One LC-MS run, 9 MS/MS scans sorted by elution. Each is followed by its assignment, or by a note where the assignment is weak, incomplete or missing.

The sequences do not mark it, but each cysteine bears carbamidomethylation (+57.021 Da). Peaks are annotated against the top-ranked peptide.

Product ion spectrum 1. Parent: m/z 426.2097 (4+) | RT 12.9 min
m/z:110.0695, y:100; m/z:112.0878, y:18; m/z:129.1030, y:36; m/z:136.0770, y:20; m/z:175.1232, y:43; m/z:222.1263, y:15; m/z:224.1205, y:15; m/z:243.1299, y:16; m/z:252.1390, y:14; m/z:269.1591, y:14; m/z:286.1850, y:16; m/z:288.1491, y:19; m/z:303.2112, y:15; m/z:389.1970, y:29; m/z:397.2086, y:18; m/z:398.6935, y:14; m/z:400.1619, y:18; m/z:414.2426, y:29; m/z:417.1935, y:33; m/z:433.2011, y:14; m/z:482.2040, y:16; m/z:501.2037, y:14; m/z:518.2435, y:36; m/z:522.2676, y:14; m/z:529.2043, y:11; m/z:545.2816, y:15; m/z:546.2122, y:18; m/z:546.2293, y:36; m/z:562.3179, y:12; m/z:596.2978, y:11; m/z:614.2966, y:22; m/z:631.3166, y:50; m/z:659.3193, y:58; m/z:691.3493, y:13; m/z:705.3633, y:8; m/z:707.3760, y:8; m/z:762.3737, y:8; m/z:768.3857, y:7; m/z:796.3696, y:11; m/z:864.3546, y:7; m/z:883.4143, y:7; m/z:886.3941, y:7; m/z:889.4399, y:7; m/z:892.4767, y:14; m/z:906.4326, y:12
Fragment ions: 303.2112 [y2+ +KR] | 562.3179 [y4+ +MQ] | 691.3493 [y5+ +E] | 906.4326 [y7+ +SQ] | 288.1491 [b2+ +RM] | 417.1935 [b3+ +E] | 546.2293 [b4+ +E] | 659.3193 [b5+ +L] | 796.3696 [b6+ +H] | 398.6935 [b6++] | 883.4143 [b7+ +S] | 286.1850 [y2-NH3+] | 414.2426 [y3-NH3+] | 545.2816 [y4-NH3+] | 400.1619 [b3-NH3+] | 529.2043 [b4-NH3+] | 433.2011 [b7-H2O++] | 389.1970 [a3+] | 518.2435 [a4+] | 768.3857 [a6+] | 110.0695 [imm H] | 112.0878 [imm R-NH3]
Call: RMEELHSQEMQKR
Confidence in the match: near certain
Other candidates: -

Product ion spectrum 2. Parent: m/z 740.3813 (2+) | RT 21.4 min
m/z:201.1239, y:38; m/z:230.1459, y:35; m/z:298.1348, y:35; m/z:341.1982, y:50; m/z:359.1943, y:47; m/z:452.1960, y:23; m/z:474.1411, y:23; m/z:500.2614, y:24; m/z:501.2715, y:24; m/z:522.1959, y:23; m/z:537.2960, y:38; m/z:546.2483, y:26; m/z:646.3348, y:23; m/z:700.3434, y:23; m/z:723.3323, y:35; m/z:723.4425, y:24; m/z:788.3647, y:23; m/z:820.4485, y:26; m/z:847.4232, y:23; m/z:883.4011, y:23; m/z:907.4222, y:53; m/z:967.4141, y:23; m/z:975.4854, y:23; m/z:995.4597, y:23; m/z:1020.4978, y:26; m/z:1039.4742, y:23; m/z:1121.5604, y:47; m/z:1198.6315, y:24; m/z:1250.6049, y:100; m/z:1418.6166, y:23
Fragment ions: 646.3348 [y5+] | 907.4222 [y8+ +SSS] | 1020.4978 [y9+ +L] | 1121.5604 [y10+ +T] | 1250.6049 [y11+ +E] | 230.1459 [b2+ +TK] | 359.1943 [b3+ +E]
Call: TKETLSSSLEEQK
Confidence in the match: very likely
Other candidates: -

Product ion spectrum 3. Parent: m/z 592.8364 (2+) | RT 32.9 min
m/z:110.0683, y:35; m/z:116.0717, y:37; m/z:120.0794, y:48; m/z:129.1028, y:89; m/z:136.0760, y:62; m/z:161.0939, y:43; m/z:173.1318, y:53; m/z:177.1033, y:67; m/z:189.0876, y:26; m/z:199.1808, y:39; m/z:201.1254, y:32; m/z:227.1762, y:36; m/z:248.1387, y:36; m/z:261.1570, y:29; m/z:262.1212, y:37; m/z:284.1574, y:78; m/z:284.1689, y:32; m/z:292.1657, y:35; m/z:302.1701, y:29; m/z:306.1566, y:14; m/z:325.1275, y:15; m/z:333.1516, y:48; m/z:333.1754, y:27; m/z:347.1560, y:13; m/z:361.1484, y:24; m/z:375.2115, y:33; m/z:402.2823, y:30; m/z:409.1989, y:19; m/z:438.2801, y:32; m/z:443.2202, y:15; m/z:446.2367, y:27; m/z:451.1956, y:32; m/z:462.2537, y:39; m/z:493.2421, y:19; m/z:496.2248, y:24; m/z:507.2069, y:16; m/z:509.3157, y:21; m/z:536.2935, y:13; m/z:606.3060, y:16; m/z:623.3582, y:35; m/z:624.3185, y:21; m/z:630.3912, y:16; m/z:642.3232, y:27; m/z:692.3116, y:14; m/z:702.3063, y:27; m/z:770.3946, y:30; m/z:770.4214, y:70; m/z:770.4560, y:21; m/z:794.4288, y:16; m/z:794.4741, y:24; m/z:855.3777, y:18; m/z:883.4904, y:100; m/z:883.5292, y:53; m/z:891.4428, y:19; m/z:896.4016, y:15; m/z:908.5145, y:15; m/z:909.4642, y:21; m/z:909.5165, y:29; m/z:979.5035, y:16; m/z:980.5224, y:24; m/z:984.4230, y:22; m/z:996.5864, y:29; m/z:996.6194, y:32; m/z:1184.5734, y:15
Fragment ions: 509.3157 [y4+] | 623.3582 [y5+ +N] | 770.4214 [y6+ +F] | 883.4904 [y7+ +L] | 996.5864 [y8+ +I] | 189.0876 [b2+ +ST] | 302.1701 [b3+ +I] | 129.1028 [y1-H2O+] | 284.1574 [b3-H2O+] | 161.0939 [a2+] | 120.0794 [imm F] | 136.0760 [imm Y]
Call: STILFNAYKK
Confidence in the match: near certain
Other candidates: -

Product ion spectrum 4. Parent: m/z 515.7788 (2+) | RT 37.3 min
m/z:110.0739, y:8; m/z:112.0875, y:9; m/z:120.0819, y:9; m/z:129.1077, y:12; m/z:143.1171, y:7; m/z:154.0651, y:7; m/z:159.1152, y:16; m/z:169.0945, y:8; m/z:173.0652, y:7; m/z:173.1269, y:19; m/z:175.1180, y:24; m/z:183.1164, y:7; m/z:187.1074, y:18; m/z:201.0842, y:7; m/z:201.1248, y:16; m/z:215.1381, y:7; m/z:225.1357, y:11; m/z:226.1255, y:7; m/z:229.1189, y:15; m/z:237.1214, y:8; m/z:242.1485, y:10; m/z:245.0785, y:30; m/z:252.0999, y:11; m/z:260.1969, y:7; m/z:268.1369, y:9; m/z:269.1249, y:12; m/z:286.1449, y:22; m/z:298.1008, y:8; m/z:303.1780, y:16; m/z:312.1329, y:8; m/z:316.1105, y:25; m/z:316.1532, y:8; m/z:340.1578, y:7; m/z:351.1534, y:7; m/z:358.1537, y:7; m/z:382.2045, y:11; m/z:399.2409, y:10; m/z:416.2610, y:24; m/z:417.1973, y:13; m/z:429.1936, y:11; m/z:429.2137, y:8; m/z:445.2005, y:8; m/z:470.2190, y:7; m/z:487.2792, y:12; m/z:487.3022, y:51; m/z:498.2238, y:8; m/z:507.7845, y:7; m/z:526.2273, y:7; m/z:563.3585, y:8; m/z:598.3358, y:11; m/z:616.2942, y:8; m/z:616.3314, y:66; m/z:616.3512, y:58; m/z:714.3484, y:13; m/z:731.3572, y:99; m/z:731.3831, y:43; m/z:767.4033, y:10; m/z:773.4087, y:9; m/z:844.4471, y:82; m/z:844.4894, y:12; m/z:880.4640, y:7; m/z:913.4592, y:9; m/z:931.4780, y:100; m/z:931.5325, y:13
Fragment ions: 175.1180 [y1+ +R] | 303.1780 [y2+ +Q] | 416.2610 [y3+ +L] | 487.3022 [y4+ +A] | 616.3314 [y5+ +E] | 731.3572 [y6+ +D] | 844.4471 [y7+ +L] | 931.4780 [y8+ +S] | 187.1074 [b2+ +VS] | 286.1449 [y2-NH3+] | 399.2409 [y3-NH3+] | 598.3358 [y5-H2O+] | 714.3484 [y6-NH3+] | 913.4592 [y8-H2O+] | 169.0945 [b2-H2O+] | 159.1152 [a2+] | 201.0842 [internal EA] | 229.1189 [internal LD] | 242.1485 [internal LQ] | 298.1008 [internal DEA-H2O] | 316.1105 [internal DEA] | 429.1936 [internal LDEA] | 112.0875 [imm R-NH3]
Call: VSLDEALQR
Confidence in the match: near certain
Other candidates: -

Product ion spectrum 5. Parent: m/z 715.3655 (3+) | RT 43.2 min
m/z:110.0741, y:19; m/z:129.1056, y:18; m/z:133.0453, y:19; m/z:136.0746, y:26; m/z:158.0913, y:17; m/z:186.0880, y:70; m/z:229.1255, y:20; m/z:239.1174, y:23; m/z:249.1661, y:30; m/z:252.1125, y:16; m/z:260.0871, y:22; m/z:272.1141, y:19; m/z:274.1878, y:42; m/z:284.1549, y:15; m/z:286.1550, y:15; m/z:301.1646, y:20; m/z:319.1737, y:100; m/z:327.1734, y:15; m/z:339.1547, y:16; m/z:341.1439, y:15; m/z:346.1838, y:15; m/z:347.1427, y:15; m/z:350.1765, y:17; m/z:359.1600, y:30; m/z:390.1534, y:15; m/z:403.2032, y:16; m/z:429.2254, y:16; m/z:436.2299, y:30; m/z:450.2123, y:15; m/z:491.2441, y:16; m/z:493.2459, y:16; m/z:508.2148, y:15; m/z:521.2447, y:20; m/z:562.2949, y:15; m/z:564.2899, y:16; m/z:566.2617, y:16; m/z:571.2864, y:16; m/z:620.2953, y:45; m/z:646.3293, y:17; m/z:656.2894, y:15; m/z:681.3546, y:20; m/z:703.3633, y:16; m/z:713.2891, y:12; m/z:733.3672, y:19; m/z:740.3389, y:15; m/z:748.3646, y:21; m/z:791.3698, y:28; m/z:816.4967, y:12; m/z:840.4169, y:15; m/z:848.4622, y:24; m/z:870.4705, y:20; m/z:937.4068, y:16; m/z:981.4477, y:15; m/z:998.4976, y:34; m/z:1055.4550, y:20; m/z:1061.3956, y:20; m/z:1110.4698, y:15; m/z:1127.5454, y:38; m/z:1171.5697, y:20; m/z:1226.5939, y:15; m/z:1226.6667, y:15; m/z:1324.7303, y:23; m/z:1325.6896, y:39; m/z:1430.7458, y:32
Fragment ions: 319.1737 [y3+ +GSR] | 620.2953 [y6+ +SVD] | 998.4976 [y9+ +QHI] | 186.0880 [b2+ +AN] | 301.1646 [y3-H2O+] | 491.2441 [y9-NH3++] | 840.4169 [y16-NH3++] | 158.0913 [a2+] | 260.0871 [internal GDS] | 110.0741 [imm H] | 136.0746 [imm Y]
Call: ANVYGDSIVVQQHISVDGSR
Confidence in the match: toss-up
Other candidates: -

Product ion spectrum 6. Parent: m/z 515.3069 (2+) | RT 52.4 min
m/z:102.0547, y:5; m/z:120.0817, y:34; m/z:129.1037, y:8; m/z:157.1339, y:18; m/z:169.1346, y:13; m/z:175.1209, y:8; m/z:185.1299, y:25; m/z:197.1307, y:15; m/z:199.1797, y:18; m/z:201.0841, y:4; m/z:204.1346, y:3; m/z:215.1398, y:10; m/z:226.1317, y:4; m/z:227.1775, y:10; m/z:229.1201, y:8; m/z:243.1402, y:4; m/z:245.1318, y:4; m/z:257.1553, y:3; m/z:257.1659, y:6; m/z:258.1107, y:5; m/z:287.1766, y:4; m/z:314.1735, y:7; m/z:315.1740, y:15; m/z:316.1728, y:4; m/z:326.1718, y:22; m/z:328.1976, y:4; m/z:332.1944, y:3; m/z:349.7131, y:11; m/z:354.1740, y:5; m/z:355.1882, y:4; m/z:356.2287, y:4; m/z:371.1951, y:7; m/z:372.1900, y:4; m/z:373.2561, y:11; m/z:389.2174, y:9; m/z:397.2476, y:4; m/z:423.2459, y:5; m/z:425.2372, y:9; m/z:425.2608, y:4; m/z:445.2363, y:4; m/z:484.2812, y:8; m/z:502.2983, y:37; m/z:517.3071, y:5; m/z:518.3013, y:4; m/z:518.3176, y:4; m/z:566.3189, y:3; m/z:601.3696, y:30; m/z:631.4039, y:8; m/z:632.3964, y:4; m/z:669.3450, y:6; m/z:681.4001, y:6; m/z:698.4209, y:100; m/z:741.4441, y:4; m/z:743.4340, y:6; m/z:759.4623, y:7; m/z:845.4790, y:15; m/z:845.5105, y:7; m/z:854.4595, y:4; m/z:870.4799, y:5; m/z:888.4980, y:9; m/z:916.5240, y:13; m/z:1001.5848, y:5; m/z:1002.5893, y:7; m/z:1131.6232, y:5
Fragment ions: 175.1209 [y1+ +R] | 373.2561 [y3+ +VV] | 502.2983 [y4+ +E] | 601.3696 [y5+ +V] | 698.4209 [y6+ +P] | 349.7131 [y6++] | 845.4790 [y7+ +F] | 423.2459 [y7++] | 916.5240 [y8+ +A] | 185.1299 [b2+ +LA] | 332.1944 [b3+ +F] | 257.1659 [y2-NH3+] | 356.2287 [y3-NH3+] | 484.2812 [y4-H2O+] | 243.1402 [y4-NH3++] | 681.4001 [y6-NH3+] | 157.1339 [a2+] | 229.1201 [internal VE] | 326.1718 [internal PVE] | 425.2372 [internal PVEV] | 102.0547 [imm E] | 120.0817 [imm F]
Call: LAFPVEVVR
Confidence in the match: near certain
Other candidates: -

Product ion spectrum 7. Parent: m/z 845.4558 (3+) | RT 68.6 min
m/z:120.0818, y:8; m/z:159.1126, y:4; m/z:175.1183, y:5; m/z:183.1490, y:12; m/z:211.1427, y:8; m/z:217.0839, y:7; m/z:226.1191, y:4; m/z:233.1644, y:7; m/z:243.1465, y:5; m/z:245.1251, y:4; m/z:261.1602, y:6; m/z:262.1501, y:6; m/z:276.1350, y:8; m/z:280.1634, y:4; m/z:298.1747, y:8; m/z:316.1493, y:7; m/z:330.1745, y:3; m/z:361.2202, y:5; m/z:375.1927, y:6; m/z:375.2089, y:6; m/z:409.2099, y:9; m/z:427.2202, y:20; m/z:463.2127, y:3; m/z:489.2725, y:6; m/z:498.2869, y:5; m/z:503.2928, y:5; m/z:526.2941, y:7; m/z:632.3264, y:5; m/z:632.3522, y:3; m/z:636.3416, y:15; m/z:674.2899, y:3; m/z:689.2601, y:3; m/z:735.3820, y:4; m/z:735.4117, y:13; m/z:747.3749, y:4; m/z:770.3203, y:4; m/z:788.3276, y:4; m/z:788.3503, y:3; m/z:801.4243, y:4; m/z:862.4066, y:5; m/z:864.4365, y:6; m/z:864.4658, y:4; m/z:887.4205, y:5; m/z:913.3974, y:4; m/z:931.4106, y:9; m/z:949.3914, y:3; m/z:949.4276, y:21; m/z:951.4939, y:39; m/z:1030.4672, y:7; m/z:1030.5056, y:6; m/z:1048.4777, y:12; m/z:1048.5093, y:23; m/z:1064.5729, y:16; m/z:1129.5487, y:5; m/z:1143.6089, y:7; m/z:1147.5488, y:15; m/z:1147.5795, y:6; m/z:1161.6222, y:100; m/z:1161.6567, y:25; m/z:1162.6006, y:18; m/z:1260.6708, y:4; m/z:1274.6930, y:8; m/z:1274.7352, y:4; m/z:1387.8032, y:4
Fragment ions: 175.1183 [y1+ +R] | 262.1501 [y2+ +S] | 361.2202 [y3+ +V] | 489.2725 [y4+ +Q] | 636.3416 [y5+ +F] | 735.4117 [y6+ +V] | 864.4658 [y7+ +E] | 951.4939 [y8+ +S] | 1064.5729 [y9+ +L] | 1161.6222 [y10+ +P] | 1274.6930 [y11+ +I] | 1387.8032 [y12+ +L] | 261.1602 [b2+ +FL] | 375.2089 [b3+ +N] | 503.2928 [b4+ +K] | 632.3522 [b5+ +E] | 747.3749 [b6+ +D] | 862.4066 [b7+ +D] | 949.4276 [b8+ +S] | 1048.5093 [b9+ +V] | 1147.5488 [b10+ +V] | 1260.6708 [b11+ +L] | 245.1251 [y2-NH3+] | 1143.6089 [y10-H2O+] | 243.1465 [b2-H2O+] | 931.4106 [b8-H2O+] | 1030.4672 [b9-H2O+] | 1129.5487 [b10-H2O+] | 233.1644 [a2+] | 183.1490 [internal IP-CO] | 211.1427 [internal IP] | 217.0839 [internal SE] | 276.1350 [internal FQ] | 280.1634 [internal PLS-H2O] | 298.1747 [internal PLS] | 316.1493 [internal SEV] | 427.2202 [internal PLSE] | 120.0818 [imm F]
Call: FLNKEDDSVVLIPLSEVFQVSR
Confidence in the match: near certain
Other candidates: -

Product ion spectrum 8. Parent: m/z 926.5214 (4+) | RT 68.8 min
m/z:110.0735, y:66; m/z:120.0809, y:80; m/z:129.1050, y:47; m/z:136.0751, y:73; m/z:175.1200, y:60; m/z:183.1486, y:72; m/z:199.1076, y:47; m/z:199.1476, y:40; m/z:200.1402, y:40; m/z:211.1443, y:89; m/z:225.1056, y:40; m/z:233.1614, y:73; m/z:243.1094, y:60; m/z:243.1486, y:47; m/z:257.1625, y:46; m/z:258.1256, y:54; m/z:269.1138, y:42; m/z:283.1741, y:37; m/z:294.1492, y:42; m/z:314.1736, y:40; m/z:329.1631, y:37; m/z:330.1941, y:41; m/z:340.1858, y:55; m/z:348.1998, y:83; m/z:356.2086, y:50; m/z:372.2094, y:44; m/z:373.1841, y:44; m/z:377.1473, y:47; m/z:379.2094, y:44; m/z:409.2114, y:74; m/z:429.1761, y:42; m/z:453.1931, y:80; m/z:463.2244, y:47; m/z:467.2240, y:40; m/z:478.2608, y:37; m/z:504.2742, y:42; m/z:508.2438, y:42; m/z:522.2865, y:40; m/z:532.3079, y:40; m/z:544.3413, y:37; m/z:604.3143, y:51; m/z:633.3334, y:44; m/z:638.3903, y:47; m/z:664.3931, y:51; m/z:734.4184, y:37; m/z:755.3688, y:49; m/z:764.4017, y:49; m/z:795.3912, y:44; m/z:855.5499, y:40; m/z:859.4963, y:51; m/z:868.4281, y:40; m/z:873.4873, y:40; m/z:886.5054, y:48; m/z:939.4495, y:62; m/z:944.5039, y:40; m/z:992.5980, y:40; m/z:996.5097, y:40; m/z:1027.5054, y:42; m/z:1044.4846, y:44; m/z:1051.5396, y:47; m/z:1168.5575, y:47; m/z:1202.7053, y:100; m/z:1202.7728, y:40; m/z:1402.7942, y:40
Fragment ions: 532.3079 [y5+] | 992.5980 [y9+] | 1202.7053 [y11+ +PI] | 314.1736 [b3+ +IAE] | 200.1402 [y2-H2O+] | 544.3413 [y10-H2O++] | 795.3912 [b14-NH3++] | 110.0735 [imm H]
Call: IAELEM(ox)GLLHLQQNIEIPEISLPIHPIITNVAK
Confidence in the match: toss-up
Other candidates: -

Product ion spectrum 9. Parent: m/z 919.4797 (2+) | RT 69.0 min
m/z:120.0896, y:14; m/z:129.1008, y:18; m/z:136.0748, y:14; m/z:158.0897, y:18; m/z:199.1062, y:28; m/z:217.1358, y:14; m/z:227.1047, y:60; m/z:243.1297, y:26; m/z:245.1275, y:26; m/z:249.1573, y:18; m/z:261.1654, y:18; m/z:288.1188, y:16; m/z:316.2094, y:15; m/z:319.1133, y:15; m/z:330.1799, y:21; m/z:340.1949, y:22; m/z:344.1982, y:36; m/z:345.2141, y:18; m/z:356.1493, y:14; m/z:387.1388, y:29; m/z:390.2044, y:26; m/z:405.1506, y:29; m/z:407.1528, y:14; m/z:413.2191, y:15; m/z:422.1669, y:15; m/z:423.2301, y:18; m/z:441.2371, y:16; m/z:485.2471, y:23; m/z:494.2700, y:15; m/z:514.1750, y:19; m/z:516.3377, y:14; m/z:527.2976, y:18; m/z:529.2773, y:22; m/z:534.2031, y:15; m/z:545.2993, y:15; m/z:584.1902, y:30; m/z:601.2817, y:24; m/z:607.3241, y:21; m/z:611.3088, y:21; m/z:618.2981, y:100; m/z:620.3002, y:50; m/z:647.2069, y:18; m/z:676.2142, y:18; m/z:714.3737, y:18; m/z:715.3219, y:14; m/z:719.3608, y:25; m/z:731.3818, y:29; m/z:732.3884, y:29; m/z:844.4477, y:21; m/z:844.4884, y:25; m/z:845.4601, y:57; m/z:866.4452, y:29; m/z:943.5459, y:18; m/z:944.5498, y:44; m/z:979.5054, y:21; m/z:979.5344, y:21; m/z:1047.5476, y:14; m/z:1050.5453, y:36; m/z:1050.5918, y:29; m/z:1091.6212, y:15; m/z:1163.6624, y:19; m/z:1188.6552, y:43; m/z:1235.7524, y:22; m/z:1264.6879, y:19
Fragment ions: 390.2044 [y3+ +SQR] | 719.3608 [y6+ +SEI] | 866.4452 [y7+ +F] | 979.5344 [y8+ +I] | 1050.5453 [y9+ +A] | 1163.6624 [y10+ +L] | 1264.6879 [y11+ +T] | 158.0897 [y1-NH3+] | 136.0748 [imm Y]
Call: AYPELTLAIFSEISQR
Confidence in the match: very likely
Other candidates: -

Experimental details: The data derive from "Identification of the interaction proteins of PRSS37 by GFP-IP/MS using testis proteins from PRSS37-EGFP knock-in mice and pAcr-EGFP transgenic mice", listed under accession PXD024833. Source organism: Mus musculus. The study seeks interaction partners of the testis serine protease PRSS37. GFP immunoprecipitations from testis lysates of PRSS37-EGFP knock-in heterozygous mice (three) were compared with those from pAcr-EGFP transgenic mice (three), which served as negative controls for nonspecific binding to anti-GFP beads. Sample conditions: material: testis; genotype: PRSS37-EGFP knock-in heterozygous; extract: anti-GFP immunoprecipitation. enzyme=trypsin. The measurements were made on TripleTOF 5600.